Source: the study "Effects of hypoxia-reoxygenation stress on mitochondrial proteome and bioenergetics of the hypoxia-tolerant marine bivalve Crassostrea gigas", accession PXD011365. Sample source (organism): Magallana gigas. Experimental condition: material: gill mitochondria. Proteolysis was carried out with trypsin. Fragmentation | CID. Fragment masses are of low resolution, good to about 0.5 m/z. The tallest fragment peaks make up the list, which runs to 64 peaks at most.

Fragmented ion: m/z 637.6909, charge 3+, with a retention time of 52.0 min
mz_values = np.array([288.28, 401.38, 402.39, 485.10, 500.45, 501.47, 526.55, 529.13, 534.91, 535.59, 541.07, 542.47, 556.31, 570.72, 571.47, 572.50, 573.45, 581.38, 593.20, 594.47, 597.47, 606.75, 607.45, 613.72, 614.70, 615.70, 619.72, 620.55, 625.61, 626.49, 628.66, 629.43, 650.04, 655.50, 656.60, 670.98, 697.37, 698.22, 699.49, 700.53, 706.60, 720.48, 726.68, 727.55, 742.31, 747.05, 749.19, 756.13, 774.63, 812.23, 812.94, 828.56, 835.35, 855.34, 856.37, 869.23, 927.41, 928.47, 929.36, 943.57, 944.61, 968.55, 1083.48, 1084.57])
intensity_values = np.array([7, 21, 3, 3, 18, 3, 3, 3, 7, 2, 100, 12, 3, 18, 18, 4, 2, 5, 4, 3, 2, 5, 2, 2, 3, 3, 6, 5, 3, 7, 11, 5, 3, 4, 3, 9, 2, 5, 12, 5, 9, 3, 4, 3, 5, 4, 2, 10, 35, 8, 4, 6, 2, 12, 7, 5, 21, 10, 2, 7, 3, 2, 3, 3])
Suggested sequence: IKEGQVAELDEQAVILR
Certainty: 0.99
Other candidates: none close
Mods: none | Calculated mass: 1910.0473 Da | Error: +1.9 ppm | Backbone bonds with an ion: 10 of 16 | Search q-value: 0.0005
Peak assignments: 288.28: y2, 401.38: y3, 402.39: y3 13C, 500.45: y4, 501.47: y4 13C, 542.47: b10(2+), 556.31: b5, 571.47: y5, 572.50: y5 13C, 655.50: b6, 670.98: b12(2+), 699.49: y6, 700.53: y6 13C, 706.60: b13(2+), 756.13: b14(2+), 828.56: y7, 869.23: b16(2+), 943.57: y8, 944.61: y8 13C, 968.55: b9